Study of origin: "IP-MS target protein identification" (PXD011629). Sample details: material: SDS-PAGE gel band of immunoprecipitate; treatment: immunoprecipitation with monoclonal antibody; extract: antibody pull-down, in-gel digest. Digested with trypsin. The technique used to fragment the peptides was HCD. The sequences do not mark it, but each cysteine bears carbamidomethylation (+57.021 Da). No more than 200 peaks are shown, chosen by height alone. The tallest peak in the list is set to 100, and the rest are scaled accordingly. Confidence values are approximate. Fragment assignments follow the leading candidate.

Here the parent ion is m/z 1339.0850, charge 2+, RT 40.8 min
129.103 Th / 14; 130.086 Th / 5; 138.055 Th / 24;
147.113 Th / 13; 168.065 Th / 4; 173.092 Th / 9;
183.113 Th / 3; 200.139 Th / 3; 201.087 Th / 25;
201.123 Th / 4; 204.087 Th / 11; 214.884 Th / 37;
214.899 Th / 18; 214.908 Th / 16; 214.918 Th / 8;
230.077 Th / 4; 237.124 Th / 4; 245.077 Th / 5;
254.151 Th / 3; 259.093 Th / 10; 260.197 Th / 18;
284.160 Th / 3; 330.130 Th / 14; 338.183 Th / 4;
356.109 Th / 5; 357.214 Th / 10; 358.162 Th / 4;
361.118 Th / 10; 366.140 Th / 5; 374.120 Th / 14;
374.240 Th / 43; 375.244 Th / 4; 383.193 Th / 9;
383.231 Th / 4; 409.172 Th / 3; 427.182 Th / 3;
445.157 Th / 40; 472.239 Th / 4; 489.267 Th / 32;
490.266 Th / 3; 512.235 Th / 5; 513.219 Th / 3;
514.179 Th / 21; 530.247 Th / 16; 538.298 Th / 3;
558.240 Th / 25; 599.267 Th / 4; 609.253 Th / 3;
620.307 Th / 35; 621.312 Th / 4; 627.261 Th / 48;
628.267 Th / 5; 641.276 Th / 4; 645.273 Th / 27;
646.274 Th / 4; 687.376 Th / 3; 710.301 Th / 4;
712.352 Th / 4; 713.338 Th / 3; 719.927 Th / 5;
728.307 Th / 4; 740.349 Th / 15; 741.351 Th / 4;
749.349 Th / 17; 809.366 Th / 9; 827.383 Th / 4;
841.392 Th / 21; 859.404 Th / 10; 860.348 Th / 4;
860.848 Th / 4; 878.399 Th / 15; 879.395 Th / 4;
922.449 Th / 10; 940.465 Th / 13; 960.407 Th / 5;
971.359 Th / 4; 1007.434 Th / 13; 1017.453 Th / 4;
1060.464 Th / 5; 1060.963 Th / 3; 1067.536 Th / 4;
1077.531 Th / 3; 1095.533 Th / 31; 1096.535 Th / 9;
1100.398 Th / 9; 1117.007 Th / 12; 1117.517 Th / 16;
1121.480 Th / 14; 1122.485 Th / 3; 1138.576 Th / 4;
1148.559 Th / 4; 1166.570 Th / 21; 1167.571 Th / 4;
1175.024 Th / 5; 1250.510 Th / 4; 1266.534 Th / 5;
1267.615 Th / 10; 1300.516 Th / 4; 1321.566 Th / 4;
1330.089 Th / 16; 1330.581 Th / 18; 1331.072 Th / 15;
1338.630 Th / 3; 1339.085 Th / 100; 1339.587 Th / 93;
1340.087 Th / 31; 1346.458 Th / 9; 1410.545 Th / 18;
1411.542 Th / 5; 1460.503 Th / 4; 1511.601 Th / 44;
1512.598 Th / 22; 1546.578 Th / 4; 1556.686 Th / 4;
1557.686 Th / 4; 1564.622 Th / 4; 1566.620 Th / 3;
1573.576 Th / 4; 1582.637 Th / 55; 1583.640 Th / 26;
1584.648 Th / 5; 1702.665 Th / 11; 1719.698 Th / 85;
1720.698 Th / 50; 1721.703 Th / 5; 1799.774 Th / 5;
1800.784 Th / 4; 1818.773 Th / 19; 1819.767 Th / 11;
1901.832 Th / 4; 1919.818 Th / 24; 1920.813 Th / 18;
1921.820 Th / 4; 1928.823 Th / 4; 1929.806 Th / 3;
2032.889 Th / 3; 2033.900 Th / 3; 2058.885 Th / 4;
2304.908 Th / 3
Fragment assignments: 129.103 y1-H2O, 130.086 y1-NH3, 147.113 y1, 173.092 a2, 183.113 int. LS-H2O, 201.087 b2, 201.123 int. LS, 230.077 int. DN, 245.077 int. ED, 259.093 int. EE, 260.197 y2, 330.130 b3, 338.183 int. TVH, 356.109 int. EED-H2O, 357.214 y3-NH3, 358.162 int. EDL, 361.118 int. MDN, 374.120 int. EED, 374.240 y3, 375.244 y3 M+1, 445.157 b4, 472.239 y4-NH3, 489.267 y4, 530.247 a5, 558.240 b5, 620.307 y5, 621.312 y5 M+1, 627.261 b6-H2O, 628.267 b6-H2O M+1, 645.273 b6, 646.274 b6 M+1, 740.349 b7-H2O, 741.351 b7-H2O M+1, 749.349 y6, 841.392 b8-H2O, 859.404 b8, 860.348 y14²⁺, 860.848 y14²⁺ M+1, 878.399 y7, 879.395 y7 M+1, 940.465 b9-H2O, 960.407 y16²⁺, 1007.434 y8, 1060.464 y18²⁺, 1060.963 y18²⁺ M+1, 1067.536 a10, 1077.531 b10-H2O, 1095.533 b10, 1096.535 b10 M+1, 1117.007 y19²⁺, 1117.517 y19²⁺ M+1, 1121.480 y9, 1122.485 y9 M+1, 1138.576 a11, 1148.559 b11-H2O, 1166.570 b11, 1167.571 b11 M+1, 1250.510 y10, 1267.615 b12, 1330.089 p-H2O²⁺, 1330.581 p-H2O²⁺ M+1, 1331.072 p-H2O²⁺ M+2, 1339.085 p²⁺, 1339.587 p²⁺ M+1, 1340.087 p²⁺ M+2, 1410.545 y11, 1411.542 y11 M+1, 1511.601 y12, 1512.598 y12 M+1, 1556.686 b14, 1557.686 b14 M+1, 1564.622 y13-H2O, 1582.637 y13, 1583.640 y13 M+1, 1584.648 y13 M+2, 1702.665 y14-NH3, 1719.698 y14, 1720.698 y14 M+1, 1721.703 y14 M+2, 1799.774 b16, 1800.784 b16 M+1, 1818.773 y15, 1819.767 y15 M+1, 1919.818 y16, 1920.813 y16 M+1, 1921.820 y16 M+2, 1928.823 b17, 2032.889 y17, 2033.900 y17 M+1
Candidate: AEEDLSITVHATCENEEEMDNLK 99%
Modified residues: only the fixed ones
Molecular formula: C108H173N29O46S2
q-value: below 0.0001
Protein: Integrin alpha-4 (ITGA4, P13612)
Position in protein: 738-760
Measured neutral mass: 2676.155 Da
Order taken from the database: A1-E2